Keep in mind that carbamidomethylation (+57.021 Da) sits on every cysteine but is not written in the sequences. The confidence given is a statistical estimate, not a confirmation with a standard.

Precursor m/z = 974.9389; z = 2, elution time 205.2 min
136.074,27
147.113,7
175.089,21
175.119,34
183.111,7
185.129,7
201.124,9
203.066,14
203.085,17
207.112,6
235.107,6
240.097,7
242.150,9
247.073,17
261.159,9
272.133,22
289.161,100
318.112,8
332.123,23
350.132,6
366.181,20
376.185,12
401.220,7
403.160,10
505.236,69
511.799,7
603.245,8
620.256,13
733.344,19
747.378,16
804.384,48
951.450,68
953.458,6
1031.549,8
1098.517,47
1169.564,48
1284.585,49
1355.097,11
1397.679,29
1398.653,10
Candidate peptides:
  AMDSFLDAFFALDTDNR: 99%
Modified residues: none | Chemical formula: C86H125N21O29S | Mass error: -2.1 ppm | Explained intensity: 83% | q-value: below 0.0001 | Protein match: Putative tegumental protein; Tegumental antigen (A0A3Q0KHY3) | Position in protein: 22-38 | Organism: Schistosoma mansoni | Observed mass: 1947.863 Da | Order not shown by the fragments: A1-M2, S4-F5, T14-D15
Labelled peaks:
175.089 → a2
175.119 → y1
185.129 → internal-AL
203.066 → internal-DS
203.085 → b2
207.112 → internal-SF-CO
235.107 → internal-SF
247.073 → internal-MD
261.159 → internal-FL
272.133 → y2-NH3
289.161 → y2
318.112 → b3
332.123 → internal-DSF-H2O
350.132 → internal-DSF
366.181 → internal-AFF
376.185 → internal-FLD
505.236 → y4
620.256 → y5
733.344 → y6
804.384 → y7
951.450 → y8
1098.517 → y9
1169.564 → y10
1284.585 → y11
1397.679 → y12

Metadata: In terms of species, the sample is from Schistosoma mansoni. Sample details: material: male posterior third (back end); time: adult, 45 days after mouse infection; sex: male. enzyme=trypsin.